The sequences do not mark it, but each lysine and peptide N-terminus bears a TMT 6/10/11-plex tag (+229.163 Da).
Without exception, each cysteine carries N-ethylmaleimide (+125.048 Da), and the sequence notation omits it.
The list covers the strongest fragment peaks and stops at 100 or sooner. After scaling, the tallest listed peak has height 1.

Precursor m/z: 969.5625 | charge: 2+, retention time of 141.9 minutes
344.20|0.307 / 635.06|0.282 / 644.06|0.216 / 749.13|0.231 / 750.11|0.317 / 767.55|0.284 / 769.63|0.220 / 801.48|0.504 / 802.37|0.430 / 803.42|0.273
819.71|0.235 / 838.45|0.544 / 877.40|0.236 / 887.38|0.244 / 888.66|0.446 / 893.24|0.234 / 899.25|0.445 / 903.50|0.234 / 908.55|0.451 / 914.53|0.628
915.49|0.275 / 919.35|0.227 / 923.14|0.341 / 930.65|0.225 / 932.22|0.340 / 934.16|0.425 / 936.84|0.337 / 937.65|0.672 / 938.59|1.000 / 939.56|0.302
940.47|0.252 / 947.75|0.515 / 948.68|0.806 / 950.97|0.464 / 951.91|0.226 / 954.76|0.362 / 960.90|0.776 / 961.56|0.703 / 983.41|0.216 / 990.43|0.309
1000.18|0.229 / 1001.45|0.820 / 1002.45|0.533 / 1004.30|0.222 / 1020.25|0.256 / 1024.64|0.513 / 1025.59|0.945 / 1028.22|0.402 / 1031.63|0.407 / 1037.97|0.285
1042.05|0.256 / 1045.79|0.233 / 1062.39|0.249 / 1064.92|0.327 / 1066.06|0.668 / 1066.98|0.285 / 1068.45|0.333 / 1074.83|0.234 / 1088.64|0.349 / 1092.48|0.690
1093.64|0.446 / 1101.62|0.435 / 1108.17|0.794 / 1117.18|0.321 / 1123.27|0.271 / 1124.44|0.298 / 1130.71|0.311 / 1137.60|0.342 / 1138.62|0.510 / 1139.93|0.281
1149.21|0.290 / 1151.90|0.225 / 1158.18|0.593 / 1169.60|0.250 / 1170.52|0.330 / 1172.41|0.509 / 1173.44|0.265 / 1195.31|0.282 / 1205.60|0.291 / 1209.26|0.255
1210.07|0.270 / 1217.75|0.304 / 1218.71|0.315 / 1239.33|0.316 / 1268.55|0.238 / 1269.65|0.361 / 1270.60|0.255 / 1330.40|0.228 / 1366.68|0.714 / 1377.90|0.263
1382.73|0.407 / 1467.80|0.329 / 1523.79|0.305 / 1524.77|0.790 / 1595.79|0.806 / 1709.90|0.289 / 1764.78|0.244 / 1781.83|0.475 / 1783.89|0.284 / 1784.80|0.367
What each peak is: 344.20: b1, 769.63: y7, 801.48: b5, 914.53: b6, 915.49: b6 isotope, 937.65: y9, 960.90: prec-H2O^2+, 983.41: b7-H2O, 1001.45: b7, 1002.45: b7 isotope, 1024.64: y10, 1169.60: b9, 1268.55: b10, 1523.79: y14
Possible identities:
1) NAGTCLSPAVIVGLLR [90%]
Mods: only the fixed ones
Elemental formula: C83[13C]4H149N22[15N]O24S
Calculated mass: 1937.0971 Da
Precursor error: +6.9 ppm
Explained intensity: 16%
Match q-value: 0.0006

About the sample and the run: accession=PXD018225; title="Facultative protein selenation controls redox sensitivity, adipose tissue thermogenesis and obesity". The sample was prepared from Mus musculus. Tissue homogenized with TCEP and iodoacetamide or NEM alkylation, LysC/trypsin digestion, C18 SPE; nanoLC C18 180 min gradient, data-dependent MS/MS on Orbitrap (Fusion/Velos), some experiments with TMT SPS-MS3 quantitation. The proteins had been digested by trypsin. Acquisition details: instrument LTQ Orbitrap Velos, fragmentation CID. Expect fragment mass errors of up to 0.5 m/z.